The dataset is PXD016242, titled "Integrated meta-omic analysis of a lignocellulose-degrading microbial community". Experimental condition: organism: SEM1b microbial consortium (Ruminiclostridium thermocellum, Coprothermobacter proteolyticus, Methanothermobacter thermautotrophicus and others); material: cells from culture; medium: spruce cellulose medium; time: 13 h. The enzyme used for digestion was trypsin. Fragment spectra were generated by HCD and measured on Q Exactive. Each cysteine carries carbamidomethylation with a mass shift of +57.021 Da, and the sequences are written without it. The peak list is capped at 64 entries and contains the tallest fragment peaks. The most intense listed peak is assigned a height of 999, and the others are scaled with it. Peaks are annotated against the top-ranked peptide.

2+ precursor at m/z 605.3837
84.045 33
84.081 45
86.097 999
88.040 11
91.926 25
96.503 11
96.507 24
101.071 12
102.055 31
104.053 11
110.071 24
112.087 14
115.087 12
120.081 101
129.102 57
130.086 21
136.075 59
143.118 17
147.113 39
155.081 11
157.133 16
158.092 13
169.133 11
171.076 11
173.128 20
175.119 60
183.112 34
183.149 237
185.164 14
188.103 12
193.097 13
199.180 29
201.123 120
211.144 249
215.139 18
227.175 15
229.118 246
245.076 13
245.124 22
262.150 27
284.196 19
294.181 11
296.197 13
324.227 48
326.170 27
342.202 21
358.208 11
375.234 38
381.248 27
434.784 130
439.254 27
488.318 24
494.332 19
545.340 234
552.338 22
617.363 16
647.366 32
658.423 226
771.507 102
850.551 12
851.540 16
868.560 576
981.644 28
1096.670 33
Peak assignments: [(175.119, "y1"), (262.150, "y2"), (375.234, "y3"), (488.318, "y4"), (545.340, "y5"), (658.423, "y6"), (771.507, "y7"), (868.560, "y8"), (434.784, "y8^2"), (981.644, "y9"), (1096.670, "y10"), (229.118, "b2"), (342.202, "b3"), (439.254, "b4"), (552.338, "b5"), (158.092, "y1-NH3"), (245.124, "y2-NH3"), (358.208, "y3-NH3"), (850.551, "y8-H2O"), (851.540, "y8-NH3"), (201.123, "a2"), (183.149, "internal IP-CO"), (199.180, "internal LI-CO"), (211.144, "internal IP"), (227.175, "internal LI"), (284.196, "internal LIG"), (324.227, "internal IPL"), (326.170, "internal DIP"), (381.248, "internal PLIG"), (494.332, "internal PLIGI"), (86.097, "immonium L/I"), (88.040, "immonium D"), (112.087, "immonium R-NH3")]
Possible identities:
* IDIPLIGIISR (confidence 0.99)
Modified residues: none; Error: +3.0 ppm; Bond coverage: 10 of 10; Source protein: Glycogen synthase (glgA, A3DC42); Protein's organism: Acetivibrio thermocellus; Neutral mass: 1208.753 Da